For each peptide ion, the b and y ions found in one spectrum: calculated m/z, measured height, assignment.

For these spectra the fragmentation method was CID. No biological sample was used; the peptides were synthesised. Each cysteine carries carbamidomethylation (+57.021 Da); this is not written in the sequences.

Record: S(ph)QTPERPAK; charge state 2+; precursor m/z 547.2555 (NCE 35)
296.064/190 b(2)+
300.677/30 y(5)++
315.203/340 y(3)+
349.203/100 y(6)++
390.158/30 b(6)++
397.112/120 b(3)+
399.727/360 y(7)++
438.684/20 b(7)++
463.756/740 y(8)++
471.304/330 y(4)+
474.203/60 b(8)++
494.165/90 b(4)+
600.346/50 y(5)+
623.207/50 b(5)+
697.399/1000 y(6)+
779.308/340 b(6)+
798.447/180 y(7)+
947.398/50 b(8)+

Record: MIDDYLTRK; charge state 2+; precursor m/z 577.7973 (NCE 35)
245.132/220 b(2)+
303.214/60 y(2)+
340.708/50 y(5)++
360.159/160 b(3)+
398.222/170 y(6)++
404.262/220 y(3)+
455.735/440 y(7)++
475.186/320 b(4)+
504.745/50 b(8)++
512.277/330 y(8)++
517.346/350 y(4)+
638.249/70 b(5)+
680.409/630 y(5)+
751.333/30 b(6)+
795.436/370 y(6)+
852.381/10 b(7)+
910.463/1000 y(7)+
1008.482/160 b(8)+
1023.547/90 y(8)+

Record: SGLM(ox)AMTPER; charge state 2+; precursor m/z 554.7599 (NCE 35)
175.119/112 y(1)+
258.145/135 b(3)+
304.162/22 y(2)+
352.673/101 y(6)++
401.214/809 y(3)+
405.180/348 b(4)+
426.191/360 y(7)++
476.217/292 b(5)+
482.733/360 y(8)++
502.262/1000 y(4)+
511.244/124 y(9)++
607.258/438 b(6)+
633.302/573 y(5)+
704.340/686 y(6)+
708.305/382 b(7)+
805.358/11 b(8)+
851.375/303 y(7)+
934.401/79 b(9)+
964.459/22 y(8)+

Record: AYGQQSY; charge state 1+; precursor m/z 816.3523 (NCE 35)
235.108/30 b(2)+
269.113/20 y(2)+
292.129/20 b(3)+
397.172/300 y(3)+
420.188/240 b(4)+
525.230/60 y(4)+
548.246/1000 b(5)+
582.252/350 y(5)+
635.278/800 b(6)+
745.315/50 y(6)+

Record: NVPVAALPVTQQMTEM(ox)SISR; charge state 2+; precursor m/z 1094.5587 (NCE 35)
375.235/10 y(3)+
410.240/20 b(4)+
462.267/20 y(4)+
481.277/20 b(5)+
552.314/80 b(6)+
609.302/40 y(5)+
665.398/370 b(7)+
713.837/30 y(12)++
738.345/30 y(6)+
762.451/60 b(8)+
839.393/60 y(7)+
861.519/50 b(9)+
889.942/40 y(16)++
939.477/10 y(17)++
962.567/30 b(10)+
970.433/60 y(8)+
988.003/640 y(18)++
1037.537/60 y(19)++
1218.684/30 b(12)+
1226.550/50 y(10)+
1327.598/100 y(11)+
1349.725/50 b(13)+
1426.667/20 y(12)+
1450.772/30 b(14)+
1523.719/1000 y(13)+
1636.803/100 y(14)+
1707.840/50 y(15)+
1726.850/10 b(16)+
1778.878/30 y(16)+

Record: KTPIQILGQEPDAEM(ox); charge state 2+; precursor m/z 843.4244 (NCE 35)
295.096/60 y(2)+
366.133/60 y(3)+
426.271/10 b(8)++
440.287/50 b(4)+
481.160/40 y(4)+
490.300/30 b(9)++
568.345/120 b(5)+
578.213/670 y(5)+
603.348/10 b(11)++
660.862/10 b(12)++
681.429/240 b(6)+
696.380/100 b(13)++
707.255/350 y(6)+
760.901/390 b(14)++
794.513/650 b(7)+
835.314/180 y(7)+
851.535/30 b(8)+
892.335/570 y(8)+
979.594/510 b(9)+
1005.419/320 y(9)+
1108.636/1000 b(10)+
1118.503/220 y(10)+
1246.562/140 y(11)+
1320.716/160 b(12)+
1391.753/160 b(13)+
1456.699/160 y(13)+
1520.796/130 b(14)+

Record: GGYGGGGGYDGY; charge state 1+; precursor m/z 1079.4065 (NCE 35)
335.135/10 b(4)+
392.156/40 b(5)+
449.178/80 b(6)+
506.199/40 b(7)+
517.193/50 y(4)+
563.221/60 b(8)+
574.214/40 y(5)+
631.236/130 y(6)+
688.257/250 y(7)+
726.284/190 b(9)+
745.279/280 y(8)+
802.300/770 y(9)+
841.311/1000 b(10)+
898.333/240 b(11)+
965.364/480 y(10)+
1022.385/40 y(11)+

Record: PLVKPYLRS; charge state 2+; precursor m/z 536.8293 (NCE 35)
211.144/290 b(2)+
310.213/180 b(3)+
318.179/10 y(5)++
382.227/30 y(6)++
406.257/10 b(7)++
431.761/50 y(7)++
438.307/70 b(4)+
484.308/120 b(8)++
488.303/80 y(8)++
635.351/1000 y(5)+
698.424/20 b(6)+
763.446/330 y(6)+
811.508/20 b(7)+
862.515/260 y(7)+
975.599/20 y(8)+